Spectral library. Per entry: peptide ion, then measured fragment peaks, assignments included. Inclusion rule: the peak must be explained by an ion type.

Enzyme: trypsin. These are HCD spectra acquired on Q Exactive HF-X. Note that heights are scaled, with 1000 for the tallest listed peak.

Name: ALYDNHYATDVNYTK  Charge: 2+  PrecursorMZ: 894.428
110.073=120 (immonium H)
129.104=303 (y1-H2O+)
130.088=150 (y1-NH3+)
136.077=1000 (immonium Y)
147.115=423 (y1+)
157.136=370 (a2+)
185.131=328 (b2+)
230.152=166 (y2-H2O+)
248.164=797 (y2+)
252.113=120 (internal-NH)
393.143=80 (internal-YDN)
411.229=393 (y3+)
463.224=102 (b4+)
508.246=88 (y4-NH3+)
525.273=392 (y4+)
530.206=79 (internal-YDNH)
582.758=101 (b10++)
606.299=198 (y10++)
624.345=482 (y5+)
654.803=95 (y11-NH3++)
663.318=241 (y11++)
686.335=329 (a6+)
712.323=78 (y12-NH3++)
714.330=470 (b6+)
720.832=220 (y12++)
739.369=156 (y6+)
770.854=75 (b13++)
793.855=104 (y13-NH3++)
802.365=532 (y13++)
840.420=282 (y7+)
849.401=144 (a7+)
877.397=491 (b7+)
885.423=260 (precursor-H2O++)
885.915=712 (precursor-NH3++)
911.458=596 (y8+)
948.434=232 (b8+)
1049.474=93 (b9+)
1074.525=663 (y9+)
1164.508=442 (b10+)
1211.579=269 (y10+)
1263.585=244 (b11+)
1325.619=101 (y11+)
1377.626=310 (b12+)
1440.646=124 (y12+)
1540.696=154 (b13+)
Confidence: very strong, 99%

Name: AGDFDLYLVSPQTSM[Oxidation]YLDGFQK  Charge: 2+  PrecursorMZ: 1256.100
120.082=123 (immonium F)
129.104=192 (y1-H2O+)
244.096=167 (b3+)
277.157=178 (internal-LY)
392.186=169 (internal-DLY)
479.268=341 (y4+)
488.184=308 (b5-H2O+)
505.272=144 (internal-DLYL)
506.194=344 (b5+)
591.283=115 (a6+)
594.294=232 (y5+)
601.267=174 (b6-H2O+)
619.279=428 (b6+)
707.383=151 (y6+)
764.331=170 (b7-H2O+)
867.441=148 (a8+)
870.446=148 (y7+)
877.417=134 (b8-H2O+)
895.424=488 (b8+)
994.494=204 (b9+)
1366.681=362 (y12-CH4SO+)
1430.676=889 (y12+)
1453.712=465 (y13-CH4SO+)
1517.715=1000 (y13+)
1552.782=151 (y14-CH4SO+)
1616.786=474 (y14+)
1729.870=362 (y15+)
Confidence: strong, 90%

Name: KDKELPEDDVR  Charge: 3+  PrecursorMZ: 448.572
175.121=173 (y1+)
226.122=90 (b2-H2O+)
227.105=140 (b2-NH3+)
240.138=59 (internal-KE-H2O)
244.134=133 (b2+)
257.164=97 (y2-NH3+)
258.147=84 (internal-KE)
274.191=1000 (y2+)
299.171=52 (b5-NH3++)
307.685=68 (b5++)
342.135=51 (internal-PED)
355.165=48 (internal-DKE-H2O)
356.212=72 (b6++)
356.673=82 (y6-H2O++)
365.676=606 (y6++)
372.231=49 (b3+)
373.180=57 (internal-DKE)
389.219=145 (y3+)
442.896=156 (precursor-NH3+++)
457.160=169 (internal-PEDD)
483.265=76 (b4-H2O+)
484.249=102 (b4-NH3+)
486.261=95 (internal-DKEL)
501.276=52 (b4+)
504.246=322 (y4+)
535.764=50 (b9++)
596.352=59 (b5-H2O+)
597.338=86 (b5-NH3+)
614.360=173 (b5+)
615.274=116 (y5-H2O+)
633.292=418 (y5+)
730.344=509 (y6+)
Confidence: very strong, 99%

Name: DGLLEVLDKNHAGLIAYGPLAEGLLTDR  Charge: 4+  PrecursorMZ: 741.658
102.057=172 (immonium E)
136.077=826 (immonium Y)
155.083=112 (internal-GP)
173.094=123 (internal-AE-CO)
175.121=316 (y1+)
183.151=261 (internal-PL-CO)
185.130=105 (internal-IA)
199.183=255 (internal-LL-CO)
201.089=117 (internal-AE)
211.146=93 (internal-PL)
215.142=122 (internal-LT)
227.178=182 (internal-LL)
243.137=121 (internal-LE)
286.143=369 (b3+)
290.150=96 (y2+)
391.199=511 (y3+)
399.230=130 (b4+)
504.284=543 (y4+)
528.272=201 (b5+)
542.809=138 (y10++)
609.333=202 (b6-H2O+)
627.346=252 (b6+)
674.392=1000 (y6+)
794.946=209 (b15++)
803.438=702 (y7+)
830.468=387 (b16++)
874.474=730 (y8+)
940.515=854 (b18++)
987.558=126 (y9+)
1045.574=117 (b20++)
1084.615=100 (y10+)
Confidence: very strong, 99%